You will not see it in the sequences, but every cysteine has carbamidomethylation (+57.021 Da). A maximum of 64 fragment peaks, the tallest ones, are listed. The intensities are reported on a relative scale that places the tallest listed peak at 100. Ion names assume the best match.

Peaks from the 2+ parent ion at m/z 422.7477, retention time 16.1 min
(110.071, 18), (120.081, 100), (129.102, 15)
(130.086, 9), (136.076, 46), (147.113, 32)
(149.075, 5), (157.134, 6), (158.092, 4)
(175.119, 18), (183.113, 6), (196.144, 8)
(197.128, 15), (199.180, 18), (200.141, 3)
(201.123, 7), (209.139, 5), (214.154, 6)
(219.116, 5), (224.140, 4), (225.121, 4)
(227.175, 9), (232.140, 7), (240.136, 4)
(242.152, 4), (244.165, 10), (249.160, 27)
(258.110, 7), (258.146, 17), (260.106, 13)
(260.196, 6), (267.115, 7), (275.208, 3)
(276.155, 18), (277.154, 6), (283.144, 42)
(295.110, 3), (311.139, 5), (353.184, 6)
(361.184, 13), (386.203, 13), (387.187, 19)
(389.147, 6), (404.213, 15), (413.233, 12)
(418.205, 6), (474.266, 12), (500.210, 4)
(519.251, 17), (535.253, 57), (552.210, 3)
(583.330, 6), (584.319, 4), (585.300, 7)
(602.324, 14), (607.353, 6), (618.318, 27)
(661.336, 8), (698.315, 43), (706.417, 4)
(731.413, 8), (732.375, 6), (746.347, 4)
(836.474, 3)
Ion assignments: y(1) +R 175.12; y(2) +G 232.14; y(3) +E 361.18; y(4) +G 418.21; y(5) +T 519.25; y(6) +V 618.32; b(2) +LL 227.18; y(1)-NH3 158.09; a(2) 199.18
Potential peptides:
1. LLVTGEGR | good
Molecular formula: C36H65N11O12
Share of listed intensity explained: 14%
Cleavages seen: 6 of 7
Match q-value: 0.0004
Species: Bos taurus
Precursor neutral mass: 843.481 Da
Residues whose order the peaks leave open: none

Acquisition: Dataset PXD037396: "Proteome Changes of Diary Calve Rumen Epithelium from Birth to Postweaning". The specimen is from Bos taurus. Conditions of this sample: strain: Holstein; material: rumen epithelium. Protease: trypsin. The instrument was Q Exactive HF, and the fragmentation method was HCD.